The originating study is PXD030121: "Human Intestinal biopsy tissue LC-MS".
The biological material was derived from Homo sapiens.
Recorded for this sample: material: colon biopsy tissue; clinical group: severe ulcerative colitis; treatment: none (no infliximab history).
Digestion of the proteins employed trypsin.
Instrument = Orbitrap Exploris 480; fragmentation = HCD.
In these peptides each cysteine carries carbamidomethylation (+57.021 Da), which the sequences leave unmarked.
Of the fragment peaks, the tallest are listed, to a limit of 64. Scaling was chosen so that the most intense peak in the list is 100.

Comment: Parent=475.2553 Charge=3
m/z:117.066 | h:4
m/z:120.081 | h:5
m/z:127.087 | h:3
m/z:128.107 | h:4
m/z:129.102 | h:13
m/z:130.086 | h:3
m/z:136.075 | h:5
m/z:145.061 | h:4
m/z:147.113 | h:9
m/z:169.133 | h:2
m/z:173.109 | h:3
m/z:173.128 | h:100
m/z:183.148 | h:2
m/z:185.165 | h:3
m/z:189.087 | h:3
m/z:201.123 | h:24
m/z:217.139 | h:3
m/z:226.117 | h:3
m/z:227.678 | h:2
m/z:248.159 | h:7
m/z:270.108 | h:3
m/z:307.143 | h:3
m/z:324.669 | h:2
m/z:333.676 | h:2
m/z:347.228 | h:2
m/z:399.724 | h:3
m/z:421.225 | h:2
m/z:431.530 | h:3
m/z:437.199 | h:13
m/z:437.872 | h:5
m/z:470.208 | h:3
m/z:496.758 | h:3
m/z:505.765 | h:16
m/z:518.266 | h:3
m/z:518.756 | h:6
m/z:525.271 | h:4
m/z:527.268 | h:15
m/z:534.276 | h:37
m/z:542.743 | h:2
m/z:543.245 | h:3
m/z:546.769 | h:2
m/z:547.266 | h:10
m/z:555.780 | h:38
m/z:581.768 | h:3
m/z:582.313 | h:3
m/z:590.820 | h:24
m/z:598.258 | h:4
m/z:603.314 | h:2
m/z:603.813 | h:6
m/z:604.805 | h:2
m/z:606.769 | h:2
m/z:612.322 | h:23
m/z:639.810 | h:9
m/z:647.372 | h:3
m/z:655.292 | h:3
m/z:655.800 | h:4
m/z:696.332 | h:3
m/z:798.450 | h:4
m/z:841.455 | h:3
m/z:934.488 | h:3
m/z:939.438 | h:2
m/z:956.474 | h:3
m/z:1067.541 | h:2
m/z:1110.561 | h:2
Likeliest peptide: TVIGPDGHK(+43.01)EVTK
How sure: 90%
Modifications: carbamylation on K9 | Molecular formula: C61H102N18O21 | Precursor mass error: -1.8 ppm | Matched intensity: 57% | Bonds covered: 9 of 12 | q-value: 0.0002 | Organism: Homo sapiens | Measured neutral mass: 1422.744 Da | Stretches of unproven order: T1-V2, G7-H8, K9-E10
Fragment ions: 147.113 y1+, 248.159 y2+, 347.228 y3+, 647.372 y5+, 841.455 y7+, 421.225 y7++, 956.474 y8+, 527.268 y9++, 1110.561 y10+, 555.780 y10++, 612.322 y11++, 201.123 b2+, 129.102 y1-H2O+, 130.086 y1-NH3+, 518.266 y9-H2O++, 518.756 y9-NH3++, 546.769 y10-H2O++, 547.266 y10-NH3++, 603.314 y11-H2O++, 603.813 y11-NH3++, 173.128 a2+, 270.108 int. GPD